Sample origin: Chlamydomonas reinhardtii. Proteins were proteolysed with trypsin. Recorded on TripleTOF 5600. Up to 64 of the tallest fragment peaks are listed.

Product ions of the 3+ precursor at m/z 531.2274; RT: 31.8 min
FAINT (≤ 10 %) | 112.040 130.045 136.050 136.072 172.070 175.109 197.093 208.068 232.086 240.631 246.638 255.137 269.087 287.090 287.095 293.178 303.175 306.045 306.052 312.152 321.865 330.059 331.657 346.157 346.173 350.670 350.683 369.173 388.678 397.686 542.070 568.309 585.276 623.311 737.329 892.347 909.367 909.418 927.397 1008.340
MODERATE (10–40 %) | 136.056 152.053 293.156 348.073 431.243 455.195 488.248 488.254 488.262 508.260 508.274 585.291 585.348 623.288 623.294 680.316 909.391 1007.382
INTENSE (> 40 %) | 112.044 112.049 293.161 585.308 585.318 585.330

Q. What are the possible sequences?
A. GRGPS(ph)ADGGGDPGQQR (99%)

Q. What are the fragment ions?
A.
172.070 → int. GGG
287.095 → int. DGGG
293.161 → y5++
303.175 → y2+
312.152 → b7-H3PO4++
350.670 → y6++
369.173 → b9-H3PO4++
397.686 → b10-H3PO4++
431.243 → y3+
455.195 → b11-H3PO4++
488.254 → y4+
508.260 → b6-H3PO4+
585.308 → y5+
623.288 → b7-H3PO4+
680.316 → b8-H3PO4+
737.329 → b9-H3PO4+
892.347 → b10+
909.391 → b11-H3PO4+

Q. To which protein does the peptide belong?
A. Flagellar associated protein (CHLRE_11g467531v5, A0A2K3D764), residues 15 to 30.

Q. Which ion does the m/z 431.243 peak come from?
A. Peak at m/z 431.243, assigned y3+: the last 3 residues (QQR), charge 1+.

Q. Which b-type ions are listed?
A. b10.

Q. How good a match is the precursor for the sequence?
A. The calculated m/z comes out at 531.2251, for an error of +4.2 ppm.